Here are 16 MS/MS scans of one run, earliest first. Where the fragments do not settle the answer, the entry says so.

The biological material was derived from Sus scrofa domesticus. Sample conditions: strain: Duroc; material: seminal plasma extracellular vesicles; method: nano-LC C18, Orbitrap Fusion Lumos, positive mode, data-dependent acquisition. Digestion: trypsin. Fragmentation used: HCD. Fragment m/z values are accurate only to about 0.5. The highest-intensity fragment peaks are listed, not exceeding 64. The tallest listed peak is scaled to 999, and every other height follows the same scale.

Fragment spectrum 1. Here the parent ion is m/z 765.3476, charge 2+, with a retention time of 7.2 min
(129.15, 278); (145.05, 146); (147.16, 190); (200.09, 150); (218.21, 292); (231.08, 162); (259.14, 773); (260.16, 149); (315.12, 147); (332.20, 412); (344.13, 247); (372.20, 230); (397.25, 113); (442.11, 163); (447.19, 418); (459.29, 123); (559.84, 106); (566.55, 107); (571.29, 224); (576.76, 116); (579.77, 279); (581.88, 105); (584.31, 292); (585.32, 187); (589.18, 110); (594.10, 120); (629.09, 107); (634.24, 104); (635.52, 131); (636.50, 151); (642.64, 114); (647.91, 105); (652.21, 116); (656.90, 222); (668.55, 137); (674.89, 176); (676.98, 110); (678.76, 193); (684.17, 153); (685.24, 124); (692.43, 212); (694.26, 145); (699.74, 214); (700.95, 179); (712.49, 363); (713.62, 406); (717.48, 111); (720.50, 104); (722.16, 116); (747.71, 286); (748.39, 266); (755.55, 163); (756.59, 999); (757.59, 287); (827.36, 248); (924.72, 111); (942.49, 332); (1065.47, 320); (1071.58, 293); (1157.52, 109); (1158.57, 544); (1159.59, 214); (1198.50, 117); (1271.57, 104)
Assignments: 129.15 (y1-H2O); 145.05 (b2); 147.16 (y1); 200.09 (y2-H2O); 218.21 (y2); 231.08 (a3); 259.14 (b3); 332.20 (y3); 344.13 (a4); 372.20 (b4); 447.19 (y4); 459.29 (b5); 571.29 (b6-NH3); 579.77 (y10(2+)); 584.31 (y5); 636.50 (y11(2+)); 692.43 (b13(2+)); 712.49 (y6); 756.59 (p-H2O(2+)); 827.36 (y7); 942.49 (y8); 1065.47 (b10-H2O); 1071.58 (y9); 1158.57 (y10); 1159.59 (y10 M+1); 1198.50 (b11); 1271.57 (y11)
Proposed sequence: SGNLSEDDKHN[Deamidated]NAK
Conf.: 98%

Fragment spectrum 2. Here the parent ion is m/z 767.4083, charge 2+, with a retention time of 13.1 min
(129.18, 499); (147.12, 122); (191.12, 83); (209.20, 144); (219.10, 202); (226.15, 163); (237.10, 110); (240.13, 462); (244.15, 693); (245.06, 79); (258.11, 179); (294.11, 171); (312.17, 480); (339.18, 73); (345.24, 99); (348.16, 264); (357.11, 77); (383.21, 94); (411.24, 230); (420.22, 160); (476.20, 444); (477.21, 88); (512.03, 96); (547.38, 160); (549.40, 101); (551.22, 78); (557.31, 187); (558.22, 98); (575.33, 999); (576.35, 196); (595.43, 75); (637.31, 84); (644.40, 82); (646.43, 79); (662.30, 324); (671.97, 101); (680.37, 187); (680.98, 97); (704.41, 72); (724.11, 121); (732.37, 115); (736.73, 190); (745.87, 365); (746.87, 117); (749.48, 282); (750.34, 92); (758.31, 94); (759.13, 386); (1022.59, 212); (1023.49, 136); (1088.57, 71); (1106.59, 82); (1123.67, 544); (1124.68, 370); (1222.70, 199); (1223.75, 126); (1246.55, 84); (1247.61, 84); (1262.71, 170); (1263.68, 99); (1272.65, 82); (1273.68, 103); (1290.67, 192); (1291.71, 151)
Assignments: 129.18 (y1-H2O); 147.12 (y1 or a2); 226.15 (y2-H2O); 244.15 (y2); 294.11 (b3-H2O); 312.17 (b3); 345.24 (y3); 383.21 (a4); 411.24 (b4); 512.03 (y9(2+)); 547.38 (y5); 551.22 (b6-H2O); 595.43 (b11(2+)); 646.43 (y6); 680.37 (y12(2+)); 704.41 (a7); 724.11 (y13(2+)); 732.37 (b7); 758.31 (p-H2O(2+)); 1022.59 (y9); 1023.49 (y9 M+1); 1088.57 (b10); 1106.59 (y10-NH3); 1123.67 (y10); 1124.68 (y10 M+1); 1222.70 (y11); 1223.75 (y11 M+1); 1262.71 (a12); 1272.65 (b12-H2O); 1273.68 (b12-NH3); 1290.67 (b12); 1291.71 (b12 M+1)
Proposed sequence: SSHVTGYRVTTTPK
Conf.: 99%

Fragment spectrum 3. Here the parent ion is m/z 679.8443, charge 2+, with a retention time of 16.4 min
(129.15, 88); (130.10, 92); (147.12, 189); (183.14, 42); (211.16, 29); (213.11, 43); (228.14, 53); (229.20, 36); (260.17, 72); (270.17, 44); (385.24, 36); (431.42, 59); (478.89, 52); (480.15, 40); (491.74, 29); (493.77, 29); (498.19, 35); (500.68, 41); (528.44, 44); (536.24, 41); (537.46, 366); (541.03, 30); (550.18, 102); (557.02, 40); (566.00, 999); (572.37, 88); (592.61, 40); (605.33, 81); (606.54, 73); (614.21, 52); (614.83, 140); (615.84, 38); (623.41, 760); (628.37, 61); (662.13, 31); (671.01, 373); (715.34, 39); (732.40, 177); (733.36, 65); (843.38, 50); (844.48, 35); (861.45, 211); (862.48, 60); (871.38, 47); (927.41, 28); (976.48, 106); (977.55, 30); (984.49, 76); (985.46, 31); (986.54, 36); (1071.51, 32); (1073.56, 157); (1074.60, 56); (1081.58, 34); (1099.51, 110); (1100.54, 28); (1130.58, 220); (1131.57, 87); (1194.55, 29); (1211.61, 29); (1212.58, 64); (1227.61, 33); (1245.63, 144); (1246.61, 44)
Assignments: 129.15 (y1-H2O); 130.10 (y1-NH3); 147.12 (y1); 211.16 (b2-H2O); 260.17 (y2); 431.42 (y7(2+)); 480.15 (b5-H2O); 498.19 (b5); 537.46 (y9(2+)); 550.18 (b10(2+)); 566.00 (y10(2+)); 572.37 (y5); 623.41 (y11(2+)); 671.01 (p-H2O(2+)); 715.34 (y6-NH3); 732.40 (y6); 733.36 (y6 M+1); 843.38 (y7-H2O); 861.45 (y7); 862.48 (y7 M+1); 976.48 (y8); 977.55 (y8 M+1); 1071.51 (a10); 1073.56 (y9); 1074.60 (y9 M+1); 1081.58 (b10-H2O); 1099.51 (b10); 1100.54 (b10 M+1); 1130.58 (y10); 1131.57 (y10 M+1); 1194.55 (b11-H2O); 1212.58 (b11); 1227.61 (y11-H2O); 1245.63 (y11); 1246.61 (y11 M+1)
Proposed sequence: IN[Deamidated]GPDEC[Carbamidomethyl]GRVIK
Conf.: 98%

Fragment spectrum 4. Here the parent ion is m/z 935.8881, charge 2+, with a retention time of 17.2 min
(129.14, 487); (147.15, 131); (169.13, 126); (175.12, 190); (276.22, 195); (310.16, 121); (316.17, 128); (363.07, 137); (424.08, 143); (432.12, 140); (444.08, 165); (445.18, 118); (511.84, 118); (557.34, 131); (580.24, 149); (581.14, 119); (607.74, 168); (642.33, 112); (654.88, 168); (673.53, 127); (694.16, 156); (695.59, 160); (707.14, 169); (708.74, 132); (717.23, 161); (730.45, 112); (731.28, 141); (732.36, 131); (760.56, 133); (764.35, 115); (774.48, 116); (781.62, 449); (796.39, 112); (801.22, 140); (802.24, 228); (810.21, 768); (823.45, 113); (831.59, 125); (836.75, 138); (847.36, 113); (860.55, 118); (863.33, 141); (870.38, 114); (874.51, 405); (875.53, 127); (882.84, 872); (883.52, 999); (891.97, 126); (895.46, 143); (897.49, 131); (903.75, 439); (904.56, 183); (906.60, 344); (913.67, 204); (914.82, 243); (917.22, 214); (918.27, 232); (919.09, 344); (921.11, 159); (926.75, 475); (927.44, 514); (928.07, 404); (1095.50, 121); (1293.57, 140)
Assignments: 129.14 (y1-H2O); 147.15 (y1); 276.22 (b2); 310.16 (y2); 363.07 (b3); 424.08 (y3); 432.12 (b4-H2O); 580.24 (y5); 764.35 (b6); 781.62 (b13(2+)); 810.21 (y7); 926.75 (p-H2O(2+)); 1293.57 (y10)
Proposed sequence: C[Carbamidomethyl]DSSKWC[Carbamidomethyl]HDN[Deamidated]GVNYK
Conf.: 80%

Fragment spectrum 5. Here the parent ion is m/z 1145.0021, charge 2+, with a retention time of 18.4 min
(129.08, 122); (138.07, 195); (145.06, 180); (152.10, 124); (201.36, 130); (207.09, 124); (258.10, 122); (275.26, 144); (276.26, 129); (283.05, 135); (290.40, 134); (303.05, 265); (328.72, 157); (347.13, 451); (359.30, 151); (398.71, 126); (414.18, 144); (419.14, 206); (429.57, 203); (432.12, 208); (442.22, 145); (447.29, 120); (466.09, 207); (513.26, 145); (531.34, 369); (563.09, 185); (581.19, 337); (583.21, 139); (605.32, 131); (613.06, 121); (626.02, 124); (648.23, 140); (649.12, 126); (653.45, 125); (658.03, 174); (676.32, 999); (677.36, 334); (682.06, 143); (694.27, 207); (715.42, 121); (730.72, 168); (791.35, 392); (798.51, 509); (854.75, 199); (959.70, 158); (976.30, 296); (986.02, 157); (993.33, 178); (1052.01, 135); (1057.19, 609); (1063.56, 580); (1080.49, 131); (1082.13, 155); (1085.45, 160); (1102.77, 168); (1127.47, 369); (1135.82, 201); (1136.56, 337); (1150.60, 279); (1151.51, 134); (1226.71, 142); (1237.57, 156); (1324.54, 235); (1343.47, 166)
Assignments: 207.09 (a2); 303.05 (y3); 447.29 (y5); 466.09 (b5); 563.09 (b6-H2O); 581.19 (b6); 676.32 (y8); 677.36 (y8 M+1); 694.27 (b7); 791.35 (y9 or b8); 798.51 (y19(2+)); 976.30 (y12); 1063.56 (y13); 1135.82 (p-H2O(2+)); 1150.60 (y14); 1151.51 (y14 M+1); 1237.57 (y15); 1324.54 (y16)
Proposed sequence: AYSGSDLPSSSSSSGGAN[Deamidated]GTAGSGAR
Conf.: 85%

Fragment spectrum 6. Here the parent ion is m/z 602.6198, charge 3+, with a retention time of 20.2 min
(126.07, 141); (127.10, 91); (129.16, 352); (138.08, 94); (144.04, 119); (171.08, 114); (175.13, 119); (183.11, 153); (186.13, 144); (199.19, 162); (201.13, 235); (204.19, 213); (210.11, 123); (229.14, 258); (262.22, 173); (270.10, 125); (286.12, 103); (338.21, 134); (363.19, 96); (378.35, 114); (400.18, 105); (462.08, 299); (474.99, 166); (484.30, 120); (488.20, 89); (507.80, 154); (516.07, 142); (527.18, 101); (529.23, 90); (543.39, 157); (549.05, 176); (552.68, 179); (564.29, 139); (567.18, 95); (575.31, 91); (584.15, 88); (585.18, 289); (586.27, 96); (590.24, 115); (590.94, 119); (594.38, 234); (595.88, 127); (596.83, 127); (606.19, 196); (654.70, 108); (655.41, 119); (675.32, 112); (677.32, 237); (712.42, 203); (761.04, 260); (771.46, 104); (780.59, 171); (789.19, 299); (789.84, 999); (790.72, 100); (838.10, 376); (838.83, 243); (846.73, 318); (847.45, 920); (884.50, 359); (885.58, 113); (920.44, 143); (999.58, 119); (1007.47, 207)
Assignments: 175.13 (y1); 199.19 (a2); 262.22 (y2); 488.20 (y9(2+)); 552.68 (y10(2+)); 590.24 (y6-H2O or b11-H2O(2+)); 595.88 (y11(2+)); 789.84 (y15(2+)); 838.10 (y16(2+))
Proposed sequence: EPDDSASQRNPAFAGSR at M+1
Conf.: 65%

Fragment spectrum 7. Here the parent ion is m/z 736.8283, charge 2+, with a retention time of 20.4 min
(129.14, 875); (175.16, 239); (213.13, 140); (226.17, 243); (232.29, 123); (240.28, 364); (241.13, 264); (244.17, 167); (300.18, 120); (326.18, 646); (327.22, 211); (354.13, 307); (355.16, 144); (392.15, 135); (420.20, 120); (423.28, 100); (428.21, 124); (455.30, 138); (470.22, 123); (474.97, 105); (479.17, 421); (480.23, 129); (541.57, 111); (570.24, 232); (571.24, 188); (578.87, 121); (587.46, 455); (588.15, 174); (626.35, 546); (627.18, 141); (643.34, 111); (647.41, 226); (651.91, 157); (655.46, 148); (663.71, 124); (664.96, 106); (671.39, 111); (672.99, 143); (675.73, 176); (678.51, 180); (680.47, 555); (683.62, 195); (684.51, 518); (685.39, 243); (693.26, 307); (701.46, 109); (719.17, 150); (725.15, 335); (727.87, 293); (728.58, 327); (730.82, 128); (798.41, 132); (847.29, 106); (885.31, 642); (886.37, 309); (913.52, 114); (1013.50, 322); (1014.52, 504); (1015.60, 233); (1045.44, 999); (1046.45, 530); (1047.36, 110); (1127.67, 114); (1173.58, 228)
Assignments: 175.16 (y1); 232.29 (y2); 300.18 (b3); 392.15 (y3); 428.21 (b4); 479.17 (y4); 480.23 (y4 M+1); 570.24 (b5-H2O); 587.46 (y9(2+)); 588.15 (b5); 626.35 (y5); 627.18 (y5 M+1); 651.91 (y10(2+)); 680.47 (y11(2+)); 725.15 (y6); 727.87 (p-H2O(2+)); 847.29 (b7); 885.31 (y7); 886.37 (y7 M+1); 1045.44 (y8); 1046.45 (y8 M+1); 1173.58 (y9)
Proposed sequence: IGEKC[Carbamidomethyl]C[Carbamidomethyl]VFSC[Carbamidomethyl]GR
Conf.: 99%

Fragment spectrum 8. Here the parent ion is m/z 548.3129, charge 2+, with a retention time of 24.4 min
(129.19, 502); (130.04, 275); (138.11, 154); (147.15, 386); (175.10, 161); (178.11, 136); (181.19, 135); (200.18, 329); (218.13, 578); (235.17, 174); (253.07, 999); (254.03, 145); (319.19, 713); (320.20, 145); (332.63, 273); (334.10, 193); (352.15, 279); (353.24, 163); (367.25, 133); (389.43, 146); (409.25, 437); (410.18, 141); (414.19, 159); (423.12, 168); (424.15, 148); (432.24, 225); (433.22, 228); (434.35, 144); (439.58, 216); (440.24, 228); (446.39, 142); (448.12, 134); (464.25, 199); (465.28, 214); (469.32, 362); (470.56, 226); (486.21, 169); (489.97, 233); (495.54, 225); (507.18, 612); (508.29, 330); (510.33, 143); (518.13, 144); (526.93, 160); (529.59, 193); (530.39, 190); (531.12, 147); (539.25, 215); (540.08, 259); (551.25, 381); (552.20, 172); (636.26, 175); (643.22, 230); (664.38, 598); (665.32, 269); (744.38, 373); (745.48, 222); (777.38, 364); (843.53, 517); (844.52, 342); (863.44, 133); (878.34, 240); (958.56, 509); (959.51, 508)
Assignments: 129.19 (y1-H2O); 147.15 (y1); 200.18 (y2-H2O); 218.13 (y2); 235.17 (b2-H2O); 253.07 (b2); 319.19 (y3); 334.10 (b3-H2O); 352.15 (b3); 423.12 (b4); 432.24 (y4); 539.25 (p-H2O(2+)); 551.25 (b5); 552.20 (b5 M+1); 664.38 (b6); 665.32 (b6 M+1); 744.38 (y7); 745.48 (y7 M+1); 777.38 (b7); 843.53 (y8); 844.52 (y8 M+1); 878.34 (b8); 958.56 (y9)
Proposed sequence: HDVAQLITAK
Conf.: 99%

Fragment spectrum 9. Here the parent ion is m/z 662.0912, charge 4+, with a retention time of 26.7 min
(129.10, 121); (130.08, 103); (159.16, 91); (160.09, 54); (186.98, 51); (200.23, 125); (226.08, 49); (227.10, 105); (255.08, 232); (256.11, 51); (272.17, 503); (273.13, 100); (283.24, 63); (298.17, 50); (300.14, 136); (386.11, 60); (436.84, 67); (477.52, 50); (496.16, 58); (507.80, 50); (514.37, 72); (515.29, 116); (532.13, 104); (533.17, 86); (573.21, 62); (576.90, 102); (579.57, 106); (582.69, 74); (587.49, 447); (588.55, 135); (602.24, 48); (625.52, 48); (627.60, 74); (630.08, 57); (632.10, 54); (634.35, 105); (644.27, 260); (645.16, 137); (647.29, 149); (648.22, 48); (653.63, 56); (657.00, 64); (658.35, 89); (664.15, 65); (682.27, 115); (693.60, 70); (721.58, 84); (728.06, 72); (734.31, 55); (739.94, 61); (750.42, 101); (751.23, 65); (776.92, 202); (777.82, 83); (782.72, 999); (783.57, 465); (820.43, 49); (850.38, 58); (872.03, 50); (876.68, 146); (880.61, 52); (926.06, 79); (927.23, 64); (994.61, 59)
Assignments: 129.10 (y1-H2O); 159.16 (immonium W); 272.17 (a2); 300.14 (b2); 436.84 (y9(2+)); 515.29 (y6-NH3); 532.13 (y6 or y15(3+)); 647.29 (y7); 648.22 (y7 M+1); 658.35 (b6); 721.58 (y21(3+)); 750.42 (y22(3+)); 782.72 (y23(3+)); 876.68 (y17(2+)); 926.06 (y18(2+)); 994.61 (y19(2+))
Proposed sequence: WLPSSSHVTGYRVTTTPKN[Deamidated]GSGPSK
Conf.: 90%

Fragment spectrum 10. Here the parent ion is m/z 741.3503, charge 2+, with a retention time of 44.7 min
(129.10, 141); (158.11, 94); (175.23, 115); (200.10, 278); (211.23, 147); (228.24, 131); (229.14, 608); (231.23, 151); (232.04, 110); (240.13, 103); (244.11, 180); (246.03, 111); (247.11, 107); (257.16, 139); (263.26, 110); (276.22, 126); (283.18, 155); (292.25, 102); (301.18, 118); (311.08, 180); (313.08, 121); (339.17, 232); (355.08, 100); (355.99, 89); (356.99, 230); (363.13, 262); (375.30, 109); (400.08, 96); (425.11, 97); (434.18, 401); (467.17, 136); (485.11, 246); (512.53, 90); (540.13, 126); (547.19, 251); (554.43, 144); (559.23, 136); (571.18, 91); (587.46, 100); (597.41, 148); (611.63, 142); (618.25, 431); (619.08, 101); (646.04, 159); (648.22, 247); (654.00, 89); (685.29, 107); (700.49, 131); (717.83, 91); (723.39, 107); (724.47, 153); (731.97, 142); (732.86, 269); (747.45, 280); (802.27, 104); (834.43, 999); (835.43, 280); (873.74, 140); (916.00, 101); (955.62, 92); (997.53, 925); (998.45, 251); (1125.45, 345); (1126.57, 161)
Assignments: 158.11 (b1 or y1-NH3); 175.23 (y1); 229.14 (b2); 276.22 (y2); 339.17 (b3-H2O); 356.99 (b3); 363.13 (y3); 434.18 (y4); 467.17 (b4-H2O); 485.11 (b4); 547.19 (y5); 618.25 (y6); 619.08 (y6 M+1); 648.22 (b5); 747.45 (y7); 834.43 (y8); 835.43 (y8 M+1); 997.53 (y9); 998.45 (y9 M+1); 1125.45 (y10); 1126.57 (y10 M+1)
Proposed sequence: [Formyl]-EAQQYSEALASTR
Conf.: 85%

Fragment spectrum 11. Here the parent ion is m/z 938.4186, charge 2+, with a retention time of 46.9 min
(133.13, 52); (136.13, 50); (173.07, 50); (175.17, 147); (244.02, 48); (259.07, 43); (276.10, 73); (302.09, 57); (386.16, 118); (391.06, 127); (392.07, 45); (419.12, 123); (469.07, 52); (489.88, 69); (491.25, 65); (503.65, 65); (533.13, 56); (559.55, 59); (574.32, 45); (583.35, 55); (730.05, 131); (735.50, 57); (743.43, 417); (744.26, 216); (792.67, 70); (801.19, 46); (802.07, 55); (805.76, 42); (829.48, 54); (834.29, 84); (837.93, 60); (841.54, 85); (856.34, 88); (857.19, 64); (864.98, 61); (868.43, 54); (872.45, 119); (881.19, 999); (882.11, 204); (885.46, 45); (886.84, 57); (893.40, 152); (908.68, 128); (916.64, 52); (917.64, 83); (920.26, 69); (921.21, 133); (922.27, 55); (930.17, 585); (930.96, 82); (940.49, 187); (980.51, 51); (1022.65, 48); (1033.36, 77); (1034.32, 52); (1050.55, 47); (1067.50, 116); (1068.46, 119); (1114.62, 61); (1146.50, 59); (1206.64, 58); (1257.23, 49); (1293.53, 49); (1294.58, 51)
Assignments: 136.13 (immonium Y); 175.17 (y1); 259.07 (y2-NH3); 391.06 (b3); 392.07 (b3 M+1); 419.12 (y3-NH3); 583.35 (y4); 743.43 (y11(2+)); 868.43 (a7); 881.19 (y13(2+)); 980.51 (y7); 1033.36 (b8); 1034.32 (b8 M+1); 1050.55 (y8-NH3); 1067.50 (y8); 1146.50 (b9); 1206.64 (y9-NH3); 1293.53 (b10)
Proposed sequence: DC[Carbamidomethyl]DVYRSHLFFC[Carbamidomethyl]TR
Conf.: 99%

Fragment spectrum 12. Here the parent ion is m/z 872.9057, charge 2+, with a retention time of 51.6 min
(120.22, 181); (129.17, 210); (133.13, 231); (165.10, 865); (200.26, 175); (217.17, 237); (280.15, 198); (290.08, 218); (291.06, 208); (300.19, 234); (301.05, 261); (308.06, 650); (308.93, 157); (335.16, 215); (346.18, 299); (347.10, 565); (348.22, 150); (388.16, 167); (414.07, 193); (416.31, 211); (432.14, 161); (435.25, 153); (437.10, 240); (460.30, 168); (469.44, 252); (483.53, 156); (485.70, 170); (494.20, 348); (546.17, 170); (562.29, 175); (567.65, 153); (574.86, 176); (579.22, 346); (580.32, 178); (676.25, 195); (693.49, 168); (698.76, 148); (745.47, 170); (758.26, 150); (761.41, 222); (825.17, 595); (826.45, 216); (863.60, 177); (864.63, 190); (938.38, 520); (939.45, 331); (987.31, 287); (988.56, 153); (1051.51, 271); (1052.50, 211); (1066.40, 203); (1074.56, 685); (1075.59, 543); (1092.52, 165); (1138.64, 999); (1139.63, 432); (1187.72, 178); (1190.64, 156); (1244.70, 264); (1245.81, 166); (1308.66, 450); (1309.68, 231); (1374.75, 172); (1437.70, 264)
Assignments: 280.15 (a2); 290.08 (b2-H2O); 308.06 (b2); 437.10 (b3); 494.20 (b4); 579.22 (a5); 676.25 (b6-H2O); 825.17 (y8); 938.38 (y9); 939.45 (y9 M+1); 1051.51 (y10); 1052.50 (y10 M+1); 1138.64 (y11); 1139.63 (y11 M+1); 1190.64 (b10); 1308.66 (y13); 1309.68 (y13 M+1); 1437.70 (y14)
Proposed sequence: FC[Carbamidomethyl]EGLSILNRGSSGM[Oxidation]T
Conf.: 99%

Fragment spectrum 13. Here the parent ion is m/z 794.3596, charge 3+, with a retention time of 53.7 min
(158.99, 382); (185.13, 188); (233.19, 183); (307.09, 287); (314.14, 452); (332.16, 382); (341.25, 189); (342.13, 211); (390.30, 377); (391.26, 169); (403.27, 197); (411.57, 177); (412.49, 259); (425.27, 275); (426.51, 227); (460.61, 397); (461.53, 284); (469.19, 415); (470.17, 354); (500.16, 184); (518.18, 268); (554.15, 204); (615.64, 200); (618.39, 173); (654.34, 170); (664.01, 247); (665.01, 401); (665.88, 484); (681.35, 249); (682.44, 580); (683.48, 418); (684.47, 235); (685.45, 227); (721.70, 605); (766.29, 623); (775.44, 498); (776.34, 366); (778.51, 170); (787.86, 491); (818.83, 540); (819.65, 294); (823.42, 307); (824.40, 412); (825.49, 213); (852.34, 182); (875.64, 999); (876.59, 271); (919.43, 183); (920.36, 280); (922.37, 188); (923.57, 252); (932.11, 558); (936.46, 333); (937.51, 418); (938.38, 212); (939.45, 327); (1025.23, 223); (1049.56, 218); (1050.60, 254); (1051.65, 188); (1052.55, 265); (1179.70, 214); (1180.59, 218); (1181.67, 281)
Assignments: 158.99 (immonium W); 185.13 (b2-H2O); 307.09 (y2); 314.14 (b3-H2O); 332.16 (b3); 500.16 (b4-H2O); 518.18 (b4); 554.15 (y4); 618.39 (y10(2+)); 682.44 (y12(2+)); 766.29 (y6); 775.44 (y14(2+)); 818.83 (y15(2+)); 875.64 (y16(2+)); 932.11 (y17(2+)); 1025.23 (y18(2+))
Proposed sequence: DSEWILSGEAGDRVVPDSC[Carbamidomethyl]C[Carbamidomethyl]K at M+1
Conf.: 99%

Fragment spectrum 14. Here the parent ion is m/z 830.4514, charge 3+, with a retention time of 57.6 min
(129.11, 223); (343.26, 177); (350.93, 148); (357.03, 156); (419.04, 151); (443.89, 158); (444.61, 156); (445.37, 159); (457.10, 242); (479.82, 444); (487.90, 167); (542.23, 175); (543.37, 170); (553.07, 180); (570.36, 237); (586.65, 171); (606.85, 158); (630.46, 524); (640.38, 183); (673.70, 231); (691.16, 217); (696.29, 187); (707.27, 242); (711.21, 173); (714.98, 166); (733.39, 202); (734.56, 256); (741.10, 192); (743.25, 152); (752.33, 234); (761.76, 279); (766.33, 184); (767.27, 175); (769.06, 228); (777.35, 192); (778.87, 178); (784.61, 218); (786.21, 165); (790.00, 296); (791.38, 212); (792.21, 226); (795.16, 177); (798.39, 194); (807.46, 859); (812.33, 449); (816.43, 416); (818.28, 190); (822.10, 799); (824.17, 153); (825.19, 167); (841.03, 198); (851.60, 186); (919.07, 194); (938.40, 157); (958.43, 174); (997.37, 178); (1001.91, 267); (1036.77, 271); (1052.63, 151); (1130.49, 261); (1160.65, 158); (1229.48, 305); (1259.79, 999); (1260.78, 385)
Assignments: 357.03 (b3); 479.82 (b9(2+)); 542.23 (b5-NH3); 586.65 (y5); 630.46 (y11(2+)); 707.27 (b14(2+)); 733.39 (y6); 734.56 (b21(3+)); 766.33 (y14(2+) or b22-H2O(3+)); 798.39 (b7-H2O); 816.43 (b7); 824.17 (p-H2O(3+)); 958.43 (b9); 1130.49 (b11); 1229.48 (b12); 1259.79 (y11); 1260.78 (y11 M+1)
Proposed sequence: AREDSQEAAATVPSTIQFGLKLR at M+1
Conf.: 99%

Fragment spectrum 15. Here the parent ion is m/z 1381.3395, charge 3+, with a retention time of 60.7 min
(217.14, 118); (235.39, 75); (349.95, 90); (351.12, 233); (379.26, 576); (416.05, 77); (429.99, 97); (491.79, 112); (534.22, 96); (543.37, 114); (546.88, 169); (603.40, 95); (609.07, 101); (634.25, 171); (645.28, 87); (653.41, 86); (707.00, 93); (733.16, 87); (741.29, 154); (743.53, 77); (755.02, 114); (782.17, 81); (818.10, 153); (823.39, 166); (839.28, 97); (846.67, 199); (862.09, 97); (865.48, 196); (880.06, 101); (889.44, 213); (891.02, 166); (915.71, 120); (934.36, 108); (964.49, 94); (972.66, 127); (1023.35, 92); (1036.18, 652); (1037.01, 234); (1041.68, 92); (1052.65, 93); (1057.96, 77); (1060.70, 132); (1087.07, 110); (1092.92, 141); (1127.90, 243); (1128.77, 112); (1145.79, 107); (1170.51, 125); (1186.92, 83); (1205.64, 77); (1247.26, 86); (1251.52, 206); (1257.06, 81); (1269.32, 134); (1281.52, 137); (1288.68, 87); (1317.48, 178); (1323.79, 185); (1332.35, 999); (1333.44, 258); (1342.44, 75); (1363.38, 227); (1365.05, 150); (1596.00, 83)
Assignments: none
Proposed sequence: unidentified

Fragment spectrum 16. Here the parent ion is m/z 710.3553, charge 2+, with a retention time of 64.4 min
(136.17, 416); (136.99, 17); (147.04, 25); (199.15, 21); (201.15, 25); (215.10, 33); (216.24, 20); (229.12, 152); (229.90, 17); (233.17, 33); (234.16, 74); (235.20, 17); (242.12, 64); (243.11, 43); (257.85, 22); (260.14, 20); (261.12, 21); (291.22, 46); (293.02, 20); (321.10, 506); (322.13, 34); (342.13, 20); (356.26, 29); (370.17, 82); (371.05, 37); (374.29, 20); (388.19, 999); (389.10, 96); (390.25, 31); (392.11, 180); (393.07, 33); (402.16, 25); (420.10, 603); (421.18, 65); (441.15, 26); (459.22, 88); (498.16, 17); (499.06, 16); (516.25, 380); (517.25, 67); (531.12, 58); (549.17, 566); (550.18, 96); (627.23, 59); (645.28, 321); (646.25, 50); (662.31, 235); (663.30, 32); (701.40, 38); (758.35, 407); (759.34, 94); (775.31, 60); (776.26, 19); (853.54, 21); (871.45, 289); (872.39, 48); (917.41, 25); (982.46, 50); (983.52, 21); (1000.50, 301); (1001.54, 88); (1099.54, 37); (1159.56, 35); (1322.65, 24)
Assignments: 136.17 (immonium Y); 147.04 (y1); 234.16 (y2); 291.22 (y3); 293.02 (a2); 321.10 (b2); 370.17 (y4-H2O); 388.19 (y4); 389.10 (y4 M+1); 392.11 (a3); 402.16 (b3-H2O); 420.10 (b3); 421.18 (b3 M+1); 441.15 (y5-H2O); 459.22 (y5); 498.16 (y6-H2O); 516.25 (y6); 517.25 (y6 M+1); 531.12 (b4-H2O); 549.17 (b4); 550.18 (b4 M+1); 627.23 (y7-H2O); 645.28 (y7); 646.25 (y7 M+1); 662.31 (b5); 663.30 (b5 M+1); 701.40 (p-H2O(2+)); 758.35 (y8); 759.34 (y8 M+1); 775.31 (b6); 776.26 (b6 M+1); 853.54 (y9-H2O); 871.45 (y9); 872.39 (y9 M+1); 982.46 (y10-H2O); 1000.50 (y10); 1001.54 (y10 M+1); 1099.54 (y11)
Proposed sequence: [Formyl]-EYVEILEGAPGSK
Conf.: 90%